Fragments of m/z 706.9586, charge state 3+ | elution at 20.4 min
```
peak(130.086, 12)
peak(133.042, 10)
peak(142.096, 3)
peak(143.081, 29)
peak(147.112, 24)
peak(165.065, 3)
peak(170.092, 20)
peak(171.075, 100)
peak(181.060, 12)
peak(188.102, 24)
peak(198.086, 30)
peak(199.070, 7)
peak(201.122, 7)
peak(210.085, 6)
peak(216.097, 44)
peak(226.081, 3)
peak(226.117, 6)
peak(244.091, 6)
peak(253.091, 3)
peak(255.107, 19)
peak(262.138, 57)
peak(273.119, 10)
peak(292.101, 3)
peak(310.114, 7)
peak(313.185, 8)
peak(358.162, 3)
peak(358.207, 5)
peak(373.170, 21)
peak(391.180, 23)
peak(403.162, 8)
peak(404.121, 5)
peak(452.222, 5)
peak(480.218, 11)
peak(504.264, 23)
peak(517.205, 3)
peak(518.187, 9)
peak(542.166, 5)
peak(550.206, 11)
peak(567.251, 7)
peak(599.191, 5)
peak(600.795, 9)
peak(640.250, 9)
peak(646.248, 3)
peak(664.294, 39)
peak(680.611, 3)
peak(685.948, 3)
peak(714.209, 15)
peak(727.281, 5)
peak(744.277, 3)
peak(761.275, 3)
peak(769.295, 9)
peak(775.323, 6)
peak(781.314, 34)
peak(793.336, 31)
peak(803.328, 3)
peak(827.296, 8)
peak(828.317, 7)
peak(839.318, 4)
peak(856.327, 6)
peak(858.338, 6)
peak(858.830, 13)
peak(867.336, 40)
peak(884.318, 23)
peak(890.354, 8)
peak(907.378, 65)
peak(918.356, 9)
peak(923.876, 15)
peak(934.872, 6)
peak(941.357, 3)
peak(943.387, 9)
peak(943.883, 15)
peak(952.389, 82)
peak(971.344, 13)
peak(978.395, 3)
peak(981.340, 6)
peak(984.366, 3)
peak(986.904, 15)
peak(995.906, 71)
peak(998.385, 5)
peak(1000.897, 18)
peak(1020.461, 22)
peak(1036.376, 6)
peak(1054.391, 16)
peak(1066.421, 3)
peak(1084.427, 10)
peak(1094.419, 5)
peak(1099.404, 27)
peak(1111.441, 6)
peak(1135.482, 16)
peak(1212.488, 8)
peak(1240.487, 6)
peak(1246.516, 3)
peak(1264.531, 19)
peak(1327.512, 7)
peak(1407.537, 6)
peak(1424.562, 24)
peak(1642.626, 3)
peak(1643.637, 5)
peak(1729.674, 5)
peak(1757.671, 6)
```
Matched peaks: 147.112 [y_1] | 262.138 [y_2] | 391.180 [y_3] | 504.264 [y_4] | 664.294 [y_5] | 793.336 [y_6] | 907.378 [y_7] | 1020.461 [y_8] | 1135.482 [y_9] | 1264.531 [y_10] | 1424.562 [y_11] | 781.314 [y_12++] | 867.336 [y_14++] | 923.876 [y_15++] | 952.389 [y_16++] | 995.906 [y_17++] | 216.097 [b_2] | 273.119 [b_3] | 1099.404 [b_10] | 550.206 [b_10++] | 1212.488 [b_11] | 130.086 [y_1-NH3] | 373.170 [y_3-H2O] | 775.323 [y_6-H2O] | 890.354 [y_7-NH3] | 1246.516 [y_10-H2O] | 1407.537 [y_11-NH3] | 858.338 [y_14-H2O++] | 858.830 [y_14-NH3++] | 943.387 [y_16-H2O++] | 943.883 [y_16-NH3++] | 986.904 [y_17-H2O++] | 198.086 [b_2-H2O] | 255.107 [b_3-H2O] | 856.327 [b_15-NH3++] | 188.102 [a_2] | 226.081 [NE-H2O internal] | 244.091 [NE internal] | 253.091 [DH internal] | 310.114 [GDH internal] | 403.162 [EC(+57.02)L internal] | 404.121 [NEC(+57.02) internal] | 517.205 [INEC(+57.02) internal] | 518.187 [C(+57.02)EDI internal] | 542.166 [DHC(+57.02)E internal] | 133.042 [imm C(cam)]
Proposed sequence: (+57.02)-ASGLGDHC(+57.02)EDINEC(+57.02)LEDK
Estimated confidence: 0.75
Alternatives: none

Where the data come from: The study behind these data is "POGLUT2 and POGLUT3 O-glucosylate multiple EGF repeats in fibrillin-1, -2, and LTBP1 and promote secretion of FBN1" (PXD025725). Source species: Homo sapiens. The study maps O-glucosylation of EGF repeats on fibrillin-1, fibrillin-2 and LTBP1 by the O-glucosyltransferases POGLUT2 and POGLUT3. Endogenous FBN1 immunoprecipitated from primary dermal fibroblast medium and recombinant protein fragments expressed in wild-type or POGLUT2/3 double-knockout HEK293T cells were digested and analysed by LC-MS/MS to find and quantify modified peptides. Sample details: strain: HEK293T; material: recombinant protein purified from conditioned medium; genotype: wild type; protein: LTBP1. The protease here was trypsin. Fragmentation was carried out by HCD, with Q Exactive as the instrument.